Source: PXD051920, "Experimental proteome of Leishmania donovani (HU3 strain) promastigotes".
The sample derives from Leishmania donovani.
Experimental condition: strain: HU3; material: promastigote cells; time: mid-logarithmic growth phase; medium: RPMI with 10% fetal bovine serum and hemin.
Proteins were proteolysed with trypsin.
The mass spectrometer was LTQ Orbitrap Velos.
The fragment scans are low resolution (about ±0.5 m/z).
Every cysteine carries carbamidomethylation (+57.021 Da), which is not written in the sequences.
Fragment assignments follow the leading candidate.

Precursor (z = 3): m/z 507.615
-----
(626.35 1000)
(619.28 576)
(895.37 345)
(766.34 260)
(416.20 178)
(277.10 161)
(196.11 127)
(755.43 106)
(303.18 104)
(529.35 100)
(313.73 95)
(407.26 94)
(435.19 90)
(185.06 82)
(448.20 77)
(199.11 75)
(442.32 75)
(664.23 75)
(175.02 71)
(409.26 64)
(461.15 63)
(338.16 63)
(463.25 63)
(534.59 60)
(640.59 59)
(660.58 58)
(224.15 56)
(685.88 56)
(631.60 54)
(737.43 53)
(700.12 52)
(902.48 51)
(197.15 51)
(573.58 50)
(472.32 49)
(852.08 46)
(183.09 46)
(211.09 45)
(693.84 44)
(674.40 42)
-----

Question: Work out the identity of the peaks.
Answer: {"626.35": "y5", "619.28": "b5", "895.37": "b7", "766.34": "b6", "416.20": "y3", "755.43": "y6", "303.18": "y2", "529.35": "y4", "313.73": "y5++", "407.26": "a3", "435.19": "b3", "448.20": "b7++", "175.02": "y1", "737.43": "y6-H2O", "902.48": "y7"}

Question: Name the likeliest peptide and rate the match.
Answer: RYDALFEPLLQR - 99%

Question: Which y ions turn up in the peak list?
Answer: y1, y2, y3, y4, y5, y6 and y7.

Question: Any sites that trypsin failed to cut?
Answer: Yes; the enzyme missed 1, after R1.

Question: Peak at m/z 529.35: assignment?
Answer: Identity of m/z 529.35: y4 - the last 4 residues (LLQR), charge 1+.

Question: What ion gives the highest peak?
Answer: The peak at m/z 626.35 is the ion y5, which here means the last 5 residues (PLLQR), charge 1+.